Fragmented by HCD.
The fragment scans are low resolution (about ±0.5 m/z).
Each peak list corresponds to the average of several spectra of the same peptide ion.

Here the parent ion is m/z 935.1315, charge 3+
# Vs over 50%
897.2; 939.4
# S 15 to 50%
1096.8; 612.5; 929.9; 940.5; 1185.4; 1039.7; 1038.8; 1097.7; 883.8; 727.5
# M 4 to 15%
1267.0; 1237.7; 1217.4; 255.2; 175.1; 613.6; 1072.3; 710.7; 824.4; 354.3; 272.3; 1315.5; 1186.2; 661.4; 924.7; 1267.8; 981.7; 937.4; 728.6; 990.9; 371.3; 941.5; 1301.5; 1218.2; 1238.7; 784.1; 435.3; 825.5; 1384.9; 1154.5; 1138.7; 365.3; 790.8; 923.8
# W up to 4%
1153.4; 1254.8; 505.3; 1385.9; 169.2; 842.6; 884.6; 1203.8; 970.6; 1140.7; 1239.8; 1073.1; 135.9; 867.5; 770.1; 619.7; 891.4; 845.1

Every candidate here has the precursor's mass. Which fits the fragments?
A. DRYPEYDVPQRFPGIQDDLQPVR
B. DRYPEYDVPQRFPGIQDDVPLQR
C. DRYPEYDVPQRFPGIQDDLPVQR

DRYPEYDVPQRFPGIQDDLQPVR, option A.

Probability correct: 99%
Annotation: y(1) = 175.1; b(2)-NH3 = 255.2; b(2) = 272.3; y(3)-NH3 = 354.3; y(3) = 371.3; b(3) = 435.3; y(5) = 612.5; y(5) M+1 = 613.6; b(5) = 661.4; b(11) 2+ = 710.7; y(6) = 727.5; y(6) M+1 = 728.6; b(12) 2+ = 784.1; b(6) = 824.4; y(7) = 842.6; y(15) 2+ = 883.8; y(22) 3+ = 897.2; b(7) = 939.4; b(7) M+1 = 940.5; y(8) = 970.6; y(18) 2+ = 1072.3; b(18) 2+ = 1096.8; y(10) = 1140.7; b(19) 2+ = 1153.4; y(20) 2+ = 1185.4; b(20) 2+ = 1217.4; y(11) = 1237.7; y(11) M+1 = 1238.7; y(21) 2+ = 1267.0; y(12) = 1384.9; y(12) M+1 = 1385.9